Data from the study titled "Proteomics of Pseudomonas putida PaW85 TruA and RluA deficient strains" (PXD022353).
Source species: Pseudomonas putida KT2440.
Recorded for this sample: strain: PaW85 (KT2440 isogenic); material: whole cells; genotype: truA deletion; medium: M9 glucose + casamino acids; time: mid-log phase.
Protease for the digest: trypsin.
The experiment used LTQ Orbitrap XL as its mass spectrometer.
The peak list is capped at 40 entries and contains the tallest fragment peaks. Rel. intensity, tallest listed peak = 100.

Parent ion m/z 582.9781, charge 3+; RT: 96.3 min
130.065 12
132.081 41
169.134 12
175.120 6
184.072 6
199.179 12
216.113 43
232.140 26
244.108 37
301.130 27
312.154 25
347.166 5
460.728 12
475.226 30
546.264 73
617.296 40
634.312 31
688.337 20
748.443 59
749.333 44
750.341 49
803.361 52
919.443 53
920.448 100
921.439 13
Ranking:
* LLVEHGVPVDAAAQDGR [99%]
Calculated mass: 1745.9060 Da | Explained intensity: 42% | Bond coverage: 9 of 16 | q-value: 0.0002 | Source protein: Uncharacterized protein (PP_1834, Q88LU3) | Stretches of unproven order: L1-V7, P8-V9
Ion assignments: 175.12: y1, 232.14: y2, 347.17: y3, 475.23: y4, 546.26: y5, 617.30: y6, 688.34: y7, 803.36: y8, 748.44: b7, 199.18: a2, 312.15: internal-PVD